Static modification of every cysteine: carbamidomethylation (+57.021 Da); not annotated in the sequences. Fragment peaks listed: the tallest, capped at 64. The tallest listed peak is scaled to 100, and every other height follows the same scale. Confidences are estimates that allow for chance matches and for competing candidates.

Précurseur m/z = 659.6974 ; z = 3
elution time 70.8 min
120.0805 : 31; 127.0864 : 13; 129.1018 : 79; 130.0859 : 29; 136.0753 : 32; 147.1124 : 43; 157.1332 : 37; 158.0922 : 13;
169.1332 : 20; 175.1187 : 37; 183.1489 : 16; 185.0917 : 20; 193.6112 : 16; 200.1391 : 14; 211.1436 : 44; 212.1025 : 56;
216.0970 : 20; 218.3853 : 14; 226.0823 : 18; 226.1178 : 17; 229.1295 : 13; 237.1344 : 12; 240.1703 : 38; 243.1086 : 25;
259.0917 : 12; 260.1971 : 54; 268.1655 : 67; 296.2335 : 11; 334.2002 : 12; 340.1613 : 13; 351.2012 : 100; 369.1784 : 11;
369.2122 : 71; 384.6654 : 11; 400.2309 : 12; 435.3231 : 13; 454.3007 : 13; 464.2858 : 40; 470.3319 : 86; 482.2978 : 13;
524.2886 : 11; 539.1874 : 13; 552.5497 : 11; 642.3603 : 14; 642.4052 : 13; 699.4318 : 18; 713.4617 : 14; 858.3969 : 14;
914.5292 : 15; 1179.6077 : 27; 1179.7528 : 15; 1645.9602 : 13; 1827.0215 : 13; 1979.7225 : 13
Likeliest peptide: [Delta:H(2)C(2)]-IQTLPNQNQSQTQPLLK (high)
Calculated monoisotopic mass: 1976.0691 Da
Share of listed intensity explained: 61%
Bonds covered: 8 of 16
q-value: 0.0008
Precursor neutral mass: 1976.070 Da
Marked peaks:
120.0805 : 31 "?"; 127.0864 : 13 "?"; 129.1018 : 79 "y1-H2O+"; 130.0859 : 29 "y1-NH3+"; 136.0753 : 32 "?"; 147.1124 : 43 "y1+"; 157.1332 : 37 "?"; 158.0922 : 13 "?";
169.1332 : 20 "?"; 175.1187 : 37 "?"; 183.1489 : 16 "internal LP-CO"; 185.0917 : 20 "?"; 193.6112 : 16 "?"; 200.1391 : 14 "?"; 211.1436 : 44 "internal LP"; 212.1025 : 56 "internal PN";
216.0970 : 20 "internal QS"; 218.3853 : 14 "?"; 226.0823 : 18 "?"; 226.1178 : 17 "internal QP"; 229.1295 : 13 "?"; 237.1344 : 12 "?"; 240.1703 : 38 "a2+"; 243.1086 : 25 "internal NQ";
259.0917 : 12 "?"; 260.1971 : 54 "y2+"; 268.1655 : 67 "b2+"; 296.2335 : 11 "?"; 334.2002 : 12 "?"; 340.1613 : 13 "internal PNQ"; 351.2012 : 100 "b3-H2O+"; 369.1784 : 11 "?";
369.2122 : 71 "b3+"; 384.6654 : 11 "?"; 400.2309 : 12 "?"; 435.3231 : 13 "?"; 454.3007 : 13 "a4+"; 464.2858 : 40 "b4-H2O+"; 470.3319 : 86 "y4+"; 482.2978 : 13 "b4+";
524.2886 : 11 "?"; 539.1874 : 13 "?"; 552.5497 : 11 "?"; 642.3603 : 14 "?"; 642.4052 : 13 "?"; 699.4318 : 18 "y6+"; 713.4617 : 14 "?"; 858.3969 : 14 "?";
914.5292 : 15 "y8+"; 1179.6077 : 27 "?"; 1179.7528 : 15 "?"; 1645.9602 : 13 "?"; 1827.0215 : 13 "?"; 1979.7225 : 13 "?"

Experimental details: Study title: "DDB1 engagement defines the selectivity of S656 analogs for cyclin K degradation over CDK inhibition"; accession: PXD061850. Source organism: Homo sapiens. Sample conditions: strain: OCI-AML5; material: cells. Peptides were generated by digestion with trypsin. The mass spectrometer used was Q Exactive HF, with HCD as the fragmentation method.